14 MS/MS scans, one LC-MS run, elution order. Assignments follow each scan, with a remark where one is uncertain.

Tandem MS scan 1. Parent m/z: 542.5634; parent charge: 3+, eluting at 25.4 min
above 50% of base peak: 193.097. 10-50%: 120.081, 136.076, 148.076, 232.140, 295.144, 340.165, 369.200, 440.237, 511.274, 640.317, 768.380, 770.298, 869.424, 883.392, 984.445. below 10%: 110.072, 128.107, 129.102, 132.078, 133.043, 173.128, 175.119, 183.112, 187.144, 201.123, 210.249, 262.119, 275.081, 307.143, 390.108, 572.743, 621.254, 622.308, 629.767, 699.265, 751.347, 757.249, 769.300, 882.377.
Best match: (+57.02)-YFNC(+57.02)DTQEAAHGR [75%]
Neutral mass: 1624.668 Da
Peak identities: 110.072 is imm. H, 120.081 is imm. F, 133.043 is imm. C(cam), 136.076 is imm. Y, 175.119 is y1, 193.097 is a1, 232.140 is y2, 262.119 is FN internal, 275.081 is NC(+57.02) internal, 340.165 is a2, 369.200 is y3, 390.108 is NC(+57.02)D internal, 440.237 is y4, 511.274 is y5, 572.743 is y10^2, 621.254 is y11-NH3^2, 622.308 is y6-H2O, 629.767 is y11^2, 640.317 is y6, 751.347 is y7-NH3, 768.380 is y7, 869.424 is y8, 984.445 is y9

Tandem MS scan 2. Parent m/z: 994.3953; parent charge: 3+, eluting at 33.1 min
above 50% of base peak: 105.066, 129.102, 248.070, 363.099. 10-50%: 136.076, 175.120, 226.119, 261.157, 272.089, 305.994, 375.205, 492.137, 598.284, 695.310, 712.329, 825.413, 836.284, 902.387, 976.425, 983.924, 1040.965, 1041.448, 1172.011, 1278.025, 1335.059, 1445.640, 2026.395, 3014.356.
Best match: SC(+57.02)DEM(+15.99)NFNYDKDESC(+57.02)DKINSSYNK as its M+2 isotope [80%]; alternatively SC(+57.02)DEM(+15.99)NFN(+0.98)YDKDESC(+57.02)DKINSSYNK as its M+1 isotope [5%]
Either deamidation, or the instrument picked a heavier isotope.
Neutral mass: 2980.164 Da (M+2 peak)
Peak identities (first sequence): 129.102 is y1-H2O, 136.076 is imm. Y, 248.070 is b2, 261.157 is y2, 363.099 is b3, 492.137 is b4, 598.284 is y5, 695.310 is y6-NH3, 712.329 is y6, 825.413 is y7

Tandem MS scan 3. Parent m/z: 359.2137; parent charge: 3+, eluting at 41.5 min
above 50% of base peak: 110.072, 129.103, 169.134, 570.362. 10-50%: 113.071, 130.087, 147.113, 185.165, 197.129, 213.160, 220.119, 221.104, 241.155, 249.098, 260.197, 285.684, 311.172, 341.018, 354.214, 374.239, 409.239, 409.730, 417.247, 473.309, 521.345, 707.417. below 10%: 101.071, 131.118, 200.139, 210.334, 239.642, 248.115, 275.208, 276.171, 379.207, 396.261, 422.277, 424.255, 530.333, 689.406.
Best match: (+26.02)-TIQHPVNIK [85%]
Precursor mass error: +0.6 ppm
Share of listed intensity explained: 71%
Neutral mass: 1074.619 Da
Peak identities: 101.071 is imm. Q, 110.072 is imm. H, 129.103 is y1-H2O, 130.087 is y1-NH3, 147.113 is y1, 169.134 is PV-CO internal, 197.129 is PV internal, 213.160 is a2, 241.155 is b2, 260.197 is y2, 285.684 is y5^2, 311.172 is PVN internal, 354.214 is y6^2, 374.239 is y3, 379.207 is IQH internal, 409.730 is y7-NH3^2, 424.255 is PVNI internal, 473.309 is y4, 570.362 is y5, 707.417 is y6

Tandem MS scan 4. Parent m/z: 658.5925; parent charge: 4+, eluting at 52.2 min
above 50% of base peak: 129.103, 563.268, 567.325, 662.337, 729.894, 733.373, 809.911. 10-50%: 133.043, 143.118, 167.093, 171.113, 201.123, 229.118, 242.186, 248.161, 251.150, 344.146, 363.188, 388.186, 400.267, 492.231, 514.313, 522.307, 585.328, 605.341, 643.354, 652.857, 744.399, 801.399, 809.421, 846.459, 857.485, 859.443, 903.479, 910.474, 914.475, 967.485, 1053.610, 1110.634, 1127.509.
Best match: IKDLDIDTVC(+57.02)PGH(+57.02)GPVLTENPRK [75%]
Neutral mass: 2630.341 Da
Peak identities: 129.103 is y1-H2O, 133.043 is imm. C(cam), 242.186 is b2, 344.146 is DLD internal, 400.267 is y3, 514.313 is y4, 585.328 is b5, 643.354 is y5, 652.857 is y11^2, 729.894 is y13^2, 744.399 is y6, 801.399 is y14-NH3^2, 809.911 is y14^2, 857.485 is y7, 859.443 is y15^2, 914.475 is b8, 967.485 is y17^2, 1053.610 is y9, 1110.634 is y10

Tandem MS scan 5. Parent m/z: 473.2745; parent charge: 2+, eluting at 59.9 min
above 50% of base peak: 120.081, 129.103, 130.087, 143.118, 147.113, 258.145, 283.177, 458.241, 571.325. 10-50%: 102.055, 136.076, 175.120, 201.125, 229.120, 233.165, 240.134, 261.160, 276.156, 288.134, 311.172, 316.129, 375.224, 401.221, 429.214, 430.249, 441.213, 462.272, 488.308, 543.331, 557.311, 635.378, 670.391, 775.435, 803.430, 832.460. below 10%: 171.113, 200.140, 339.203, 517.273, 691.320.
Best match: GIS(-18.01)AFIVEK [90%]
Formula: C45H72N10O12
Precursor mass error: +1.4 ppm
Share of listed intensity explained: 84%
Neutral mass: 944.534 Da
Peak identities: 102.055 is imm. E, 120.081 is imm. F, 129.103 is y1-H2O, 130.087 is y1-NH3, 143.118 is a2, 147.113 is y1, 171.113 is b2, 201.125 is VE-CO internal, 229.120 is VE internal, 233.165 is FI-CO internal, 240.134 is b3, 258.145 is y2-H2O, 261.160 is FI internal, 276.156 is y2, 283.177 is a4, 288.134 is S(-18.01)AF internal, 311.172 is b4, 375.224 is y3, 401.221 is IS(-18.01)AF internal, 430.249 is a5, 458.241 is b5, 488.308 is y4, 543.331 is a6, 571.325 is b6, 635.378 is y5, 670.391 is b7, 775.435 is y7

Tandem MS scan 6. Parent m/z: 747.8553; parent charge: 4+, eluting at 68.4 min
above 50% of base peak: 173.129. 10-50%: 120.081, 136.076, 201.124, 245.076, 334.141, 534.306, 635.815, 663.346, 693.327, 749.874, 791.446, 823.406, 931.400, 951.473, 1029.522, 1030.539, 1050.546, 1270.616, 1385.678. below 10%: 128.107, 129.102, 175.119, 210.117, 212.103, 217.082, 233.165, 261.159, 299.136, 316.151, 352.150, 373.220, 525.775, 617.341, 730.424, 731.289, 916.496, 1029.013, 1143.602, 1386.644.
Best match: SIDEENKDPNSIFLDGYVC(+57.02)KEPVYR as its M+1 isotope [70%]; alternatively SIDEENKDPN(+0.98)SIFLDGYVC(+57.02)KEPVYR [10%]; alternatively SIDEEN(+0.98)KDPNSIFLDGYVC(+57.02)KEPVYR [5%]
Neutral mass: 2987.392 Da (M+1 peak)
Peak identities (first sequence): 120.081 is imm. F, 136.076 is imm. Y, 173.129 is a2, 175.119 is y1, 201.124 is b2, 212.103 is PN internal, 217.082 is DE-CO internal, 233.165 is IF-CO internal, 245.076 is DE internal, 261.159 is IF internal, 299.136 is PNS internal, 316.151 is b3, 525.775 is y8^2, 534.306 is y4, 635.815 is y10^2, 663.346 is y5, 693.327 is y11^2, 749.874 is y12^2, 791.446 is y6, 823.406 is y13^2, 931.400 is b8, 951.473 is y7, 1029.013 is y17^2, 1029.522 is y17^2+i, 1050.546 is y8, 1270.616 is y10

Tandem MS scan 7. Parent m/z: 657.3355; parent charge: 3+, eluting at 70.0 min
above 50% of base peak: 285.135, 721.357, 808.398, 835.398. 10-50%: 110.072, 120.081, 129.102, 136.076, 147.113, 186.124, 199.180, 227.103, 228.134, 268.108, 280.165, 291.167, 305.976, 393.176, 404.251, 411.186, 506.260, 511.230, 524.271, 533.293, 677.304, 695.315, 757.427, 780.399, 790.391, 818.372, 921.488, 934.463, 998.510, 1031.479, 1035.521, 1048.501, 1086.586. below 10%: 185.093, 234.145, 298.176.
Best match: FHPEPSIINVNGMEIGSK as its M+1 isotope [99%]
Formula: C87H137N23O27S
Share of listed intensity explained: 82%
Neutral mass: 1968.985 Da (M+1 peak)
Peak identities: 110.072 is imm. H, 120.081 is imm. F, 129.102 is y1-H2O, 147.113 is y1, 185.093 is PS internal, 227.103 is PE internal, 228.134 is IN internal, 234.145 is y2, 280.165 is PSI-H2O internal, 285.135 is b2, 291.167 is y3, 298.176 is PSI internal, 404.251 is y4, 411.186 is PEPS internal, 511.230 is b4, 524.271 is PEPSI internal, 533.293 is y5, 677.304 is b6-H2O, 695.315 is b6, 721.357 is y7, 780.399 is a7, 790.391 is b7-H2O, 808.398 is b7, 818.372 is y8-NH3, 835.398 is y8, 921.488 is b8, 934.463 is y9, 1031.479 is y10-NH3, 1035.521 is b9, 1048.501 is y10

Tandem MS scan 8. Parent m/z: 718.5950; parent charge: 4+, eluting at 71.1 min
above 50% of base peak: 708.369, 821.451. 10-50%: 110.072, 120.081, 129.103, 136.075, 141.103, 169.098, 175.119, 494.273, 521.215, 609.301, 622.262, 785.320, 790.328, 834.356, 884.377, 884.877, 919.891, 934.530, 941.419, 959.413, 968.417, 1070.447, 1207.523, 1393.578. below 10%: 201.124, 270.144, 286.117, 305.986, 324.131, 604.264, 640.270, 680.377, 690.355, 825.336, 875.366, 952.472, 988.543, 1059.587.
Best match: TALHADVILPATSWGEHEGVYTC(+57.02)ADR as its M+2 isotope [99%]
Formula: C125H189N35O41S
Share of listed intensity explained: 81%
Neutral mass: 2870.351 Da (M+2 peak)
Peak identities: 110.072 is imm. H, 136.075 is imm. Y, 141.103 is PA-CO internal, 169.098 is PA internal, 175.119 is y1, 270.144 is PAT internal, 324.131 is HAD internal, 494.273 is b5, 521.215 is y4, 604.264 is y10^2, 609.301 is b6, 622.262 is y5, 680.377 is a7, 690.355 is b7-H2O, 708.369 is b7, 785.320 is y6, 790.328 is y13^2, 821.451 is b8, 825.336 is y14-NH3^2, 875.366 is y15-H2O^2, 919.891 is y16^2, 934.530 is b9, 941.419 is y8, 959.413 is y17-H2O^2, 968.417 is y17^2, 1070.447 is y9, 1207.523 is y10, 1393.578 is y12

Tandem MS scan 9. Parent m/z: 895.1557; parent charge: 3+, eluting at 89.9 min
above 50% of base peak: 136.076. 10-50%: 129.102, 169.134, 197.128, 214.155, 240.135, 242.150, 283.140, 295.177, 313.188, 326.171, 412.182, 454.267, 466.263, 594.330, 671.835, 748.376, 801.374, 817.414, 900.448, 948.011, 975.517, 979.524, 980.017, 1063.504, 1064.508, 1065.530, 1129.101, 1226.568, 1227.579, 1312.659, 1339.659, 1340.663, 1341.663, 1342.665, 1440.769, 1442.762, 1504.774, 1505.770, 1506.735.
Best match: QIALGAGIPVEKPAM(+15.99)TINIVC(+57.02)GSGLR as its M+2 isotope [60%]
Neutral mass: 2682.445 Da (M+2 peak)
Peak identities: 214.155 is a2, 242.150 is b2, 295.177 is b3-H2O, 313.188 is b3, 466.263 is b5-NH3, 594.330 is b7-NH3, 748.376 is y7, 975.517 is y9, 979.524 is y18^2, 980.017 is y18^2+i, 1440.769 is y14-CH4SO, 1504.774 is y14, 1505.770 is y14+i

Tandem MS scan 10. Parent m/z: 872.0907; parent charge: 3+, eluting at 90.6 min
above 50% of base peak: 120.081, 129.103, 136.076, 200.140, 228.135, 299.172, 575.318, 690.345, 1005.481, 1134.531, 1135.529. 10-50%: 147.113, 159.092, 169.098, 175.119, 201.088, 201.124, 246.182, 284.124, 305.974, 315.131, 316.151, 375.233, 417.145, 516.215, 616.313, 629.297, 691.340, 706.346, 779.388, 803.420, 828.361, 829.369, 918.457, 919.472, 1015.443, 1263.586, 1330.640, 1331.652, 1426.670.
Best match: IDSMTVLIGGAEYQESDIDAELSR as its M+2 isotope [85%]
Formula: C110H178N28O43S
Share of listed intensity explained: 54%
Neutral mass: 2613.250 Da (M+2 peak)
Peak identities: 136.076 is imm. Y, 175.119 is y1, 201.124 is a2, 228.135 is IGG internal, 299.172 is IGGA internal, 315.131 is GGAE internal, 316.151 is b3, 375.233 is y3, 575.318 is y5, 629.297 is b6-H2O, 690.345 is y6, 803.420 is y7, 918.457 is y8, 1005.481 is y9, 1134.531 is y10, 1135.529 is y10+i

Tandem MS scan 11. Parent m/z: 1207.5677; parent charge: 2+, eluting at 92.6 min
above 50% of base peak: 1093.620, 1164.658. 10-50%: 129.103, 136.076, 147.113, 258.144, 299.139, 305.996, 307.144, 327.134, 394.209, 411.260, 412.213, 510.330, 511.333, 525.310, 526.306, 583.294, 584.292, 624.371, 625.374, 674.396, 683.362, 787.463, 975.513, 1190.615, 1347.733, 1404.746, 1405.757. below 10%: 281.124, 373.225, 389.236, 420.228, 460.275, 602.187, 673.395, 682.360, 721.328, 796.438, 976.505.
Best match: YYYDC(+57.02)IMGPFKPSMVTAIEK as its M+1 isotope [90%]
Formula: C111H165N23O31S3
Share of listed intensity explained: 21%
Neutral mass: 2413.121 Da (M+1 peak)
Peak identities: 129.103 is y1-H2O, 136.076 is imm. Y, 147.113 is y1, 258.144 is y2-H2O, 299.139 is a2, 327.134 is b2, 389.236 is y3, 460.275 is y4, 975.513 is y9, 1347.733 is y12, 1404.746 is y13, 1405.757 is y13+i

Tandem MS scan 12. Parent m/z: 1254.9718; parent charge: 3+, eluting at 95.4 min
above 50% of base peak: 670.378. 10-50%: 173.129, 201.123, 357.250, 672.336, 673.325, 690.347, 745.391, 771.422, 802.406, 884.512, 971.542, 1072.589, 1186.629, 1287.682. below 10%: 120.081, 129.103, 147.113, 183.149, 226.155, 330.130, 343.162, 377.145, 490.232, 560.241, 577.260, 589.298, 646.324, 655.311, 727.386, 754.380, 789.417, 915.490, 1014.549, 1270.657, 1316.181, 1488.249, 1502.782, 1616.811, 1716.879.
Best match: TVFDNLVSEQPKN(+0.98)GFTVGIVDDVTNTSLTPSEPIK [70%]; alternatively TVFDNLVSEQPKNGFTVGIVDDVTNTSLTPSEPIK as its M+1 isotope [15%]
Either deamidation, or the instrument picked a heavier isotope.
Neutral mass: 3761.894 Da
Peak identities (first sequence): 120.081 is imm. F, 129.103 is y1-H2O, 147.113 is y1, 173.129 is a2, 201.123 is b2, 226.155 is PK internal, 330.130 is VDD internal, 343.162 is DNL internal, 357.250 is y3, 377.145 is FDN internal, 490.232 is FDNL internal, 560.241 is b5-NH3, 577.260 is b5, 646.324 is PKN(+0.98)GFT internal, 670.378 is y6, 672.336 is b6-H2O, 673.325 is b6-NH3, 690.347 is b6, 771.422 is y7, 789.417 is b7, 884.512 is y8, 971.542 is y9, 1072.589 is y10, 1186.629 is y11, 1270.657 is y12-NH3, 1287.682 is y12, 1616.811 is y15

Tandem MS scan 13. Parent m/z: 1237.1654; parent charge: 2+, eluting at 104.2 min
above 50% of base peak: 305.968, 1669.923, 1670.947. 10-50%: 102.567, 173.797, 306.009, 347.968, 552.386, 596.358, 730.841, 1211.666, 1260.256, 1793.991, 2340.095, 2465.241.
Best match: GDTIALMTPIFTPYLEIPNLPR as its M+1 isotope [60%]
Neutral mass: 2472.316 Da (M+1 peak)
Peak identities: 596.358 is y5, 1211.666 is y10, 1669.923 is y14

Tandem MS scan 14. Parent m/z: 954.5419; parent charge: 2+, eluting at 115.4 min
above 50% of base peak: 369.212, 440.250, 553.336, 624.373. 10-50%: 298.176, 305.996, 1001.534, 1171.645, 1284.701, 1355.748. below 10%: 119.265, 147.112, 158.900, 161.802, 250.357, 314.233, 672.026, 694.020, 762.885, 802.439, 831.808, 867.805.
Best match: (+27.99)-IGVAALALGIAQGALDEAVK [40%]
Neutral mass: 1907.069 Da
Peak identities: 147.112 is y1, 298.176 is b3, 369.212 is b4, 440.250 is b5, 553.336 is b6, 624.373 is b7, 802.439 is y8, 1001.534 is y10, 1171.645 is y12, 1284.701 is y13, 1355.748 is y14

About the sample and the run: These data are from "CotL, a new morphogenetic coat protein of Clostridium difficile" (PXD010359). The sample was prepared from Clostridioides difficile 630. Peptides were produced with trypsin as the protease. Spectra from Q Exactive HF, fragmentation method HCD.